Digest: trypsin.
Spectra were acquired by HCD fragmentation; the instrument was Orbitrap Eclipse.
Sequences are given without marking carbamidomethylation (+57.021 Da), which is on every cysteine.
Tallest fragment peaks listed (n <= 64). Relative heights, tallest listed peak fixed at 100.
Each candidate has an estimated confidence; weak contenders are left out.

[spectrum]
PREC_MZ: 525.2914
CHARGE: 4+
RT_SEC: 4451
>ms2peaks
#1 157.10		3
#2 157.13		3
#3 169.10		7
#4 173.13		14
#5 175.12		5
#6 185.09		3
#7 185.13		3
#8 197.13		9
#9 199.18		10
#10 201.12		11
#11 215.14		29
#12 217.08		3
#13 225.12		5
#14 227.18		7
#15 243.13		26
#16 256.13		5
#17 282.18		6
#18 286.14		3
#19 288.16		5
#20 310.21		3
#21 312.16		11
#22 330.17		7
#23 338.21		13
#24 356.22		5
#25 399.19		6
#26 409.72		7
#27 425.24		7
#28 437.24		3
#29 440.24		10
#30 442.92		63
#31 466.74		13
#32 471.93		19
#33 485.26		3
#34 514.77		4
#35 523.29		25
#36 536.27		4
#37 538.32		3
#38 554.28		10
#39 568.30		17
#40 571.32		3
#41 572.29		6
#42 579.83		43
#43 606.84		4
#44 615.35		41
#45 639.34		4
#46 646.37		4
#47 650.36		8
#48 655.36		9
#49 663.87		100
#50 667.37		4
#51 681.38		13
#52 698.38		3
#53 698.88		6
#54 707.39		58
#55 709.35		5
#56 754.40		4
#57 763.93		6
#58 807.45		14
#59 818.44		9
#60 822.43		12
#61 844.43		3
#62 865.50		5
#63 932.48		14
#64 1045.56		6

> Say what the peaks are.
y1 +R = 175.12 | y4 +GHA = 440.24 | y5 +Q = 568.30 | y6 +L = 681.38 | y7 +H = 818.44 | y7^2 = 409.72 | y8 +N = 932.48 | y8^2 = 466.74 | y9 +L = 1045.56 | y9^2 = 523.29 | y10^2 +L = 579.83 | y11^2 +A = 615.35 | y12^2 +P = 663.87 | y12^3 = 442.92 | y13^2 +S = 707.39 | y13^3 = 471.93 | y14^2 +I = 763.93 | y15^2 +S = 807.45 | b2 +EL = 243.13 | b3 +L = 356.22 | b4 +E = 485.26 | b5 +S = 572.29 | y9-NH3^2 = 514.77 | y10-NH3^2 = 571.32 | y11-NH3^2 = 606.84 | y12-NH3^2 = 655.36 | y13-H2O^2 = 698.38 | y13-NH3^2 = 698.88 | b2-H2O = 225.12 | b3-H2O = 338.21 | b5-H2O = 554.28 | b6-H2O = 667.37 | b7-H2O = 754.40 | a2 = 215.14 | internal SP-CO = 157.10 | internal AL-CO = 157.13 | internal PA = 169.10 | internal SI-CO = 173.13 | internal SP = 185.09 | internal AL = 185.13 | internal LL-CO = 199.18 | internal SI = 201.12 | internal ES = 217.08 | internal LL = 227.18 | internal SPA = 256.13 | internal PAL = 282.18 | internal SIS = 288.16 | internal LES-H2O = 312.16 | internal LES = 330.17 | internal PALLNH = 646.37

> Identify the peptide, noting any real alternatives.
ELLESISPALLNHLQGHAR
Est. probability: 99%

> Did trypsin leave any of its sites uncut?
None.

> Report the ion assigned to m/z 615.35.
m/z 615.35: y11^2, the last 11 residues (ALLNHLQGHAR), charge 2+.

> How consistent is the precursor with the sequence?
The theoretical value, m/z 525.2905, yields a relative error of +1.6 ppm.

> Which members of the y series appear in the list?
y1, y4, y5, y6, y7, y8, y9, y10, y11, y12, y13, y14 and y15.